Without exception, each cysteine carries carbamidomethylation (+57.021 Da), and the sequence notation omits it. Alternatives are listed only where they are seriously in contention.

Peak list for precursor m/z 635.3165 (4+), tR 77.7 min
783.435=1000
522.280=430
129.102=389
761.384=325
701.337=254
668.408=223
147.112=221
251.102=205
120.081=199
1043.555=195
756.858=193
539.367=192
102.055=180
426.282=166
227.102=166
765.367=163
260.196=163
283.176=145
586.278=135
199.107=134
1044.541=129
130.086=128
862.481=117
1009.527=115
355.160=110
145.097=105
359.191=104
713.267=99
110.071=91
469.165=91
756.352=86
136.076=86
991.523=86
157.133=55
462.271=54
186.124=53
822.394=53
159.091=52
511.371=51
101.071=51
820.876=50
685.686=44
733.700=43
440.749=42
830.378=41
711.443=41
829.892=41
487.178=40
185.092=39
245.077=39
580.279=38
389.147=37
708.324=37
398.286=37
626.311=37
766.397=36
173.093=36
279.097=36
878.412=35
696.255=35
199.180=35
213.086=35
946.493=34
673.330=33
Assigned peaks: y1 +K 147.112, y2 +L 260.196, y4 +AM 462.271, y7 +PSD 761.384, y9 +GK 946.493, y10 +P 1043.555, y10++ 522.280, y14++ 701.337, y15++ +Q 765.367, y16++ +E 829.892, y17++ +P 878.412, b4 426.282, b5 +L 539.367, b6 +E 668.408, b7 +D 783.435, b8++ +P 440.749, b9 +E 1009.527, y1-H2O 129.102, y1-NH3 130.086, y15-H2O++ 756.352, y15-NH3++ 756.858, y16-H2O++ 820.876, b8-H2O 862.481, b9-H2O 991.523, a4 398.286, a5 511.371, PS internal 185.092, GK internal 186.124, PE-CO internal 199.107, DP internal 213.086, PE internal 227.102, ED internal 245.077, PGK internal 283.176, PEQ internal 355.160, Imm-Q 101.071, Imm-E 102.055
Ranked matches:
#1 RGVLLEDPEQGGEDPGKPSDAMLK (99%)
Elemental formula: C107H176N30O39S
Intensity explained: 74%
Bond coverage: 13 of 23
Source protein: Phosphatase and actin regulator 4 (PHACTR4, Q8IZ21)
Location: 81-104
Taxon: Homo sapiens
Measured neutral mass: 2537.237 Da
Residues whose order the peaks leave open: R1-L4, G11-D14, G16-K17, P18-D20, A21-M22

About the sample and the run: Derived from Homo sapiens. Experimental condition: method: Q Exactive, LC-MS/MS. The digestion used trypsin. Fragmented using HCD.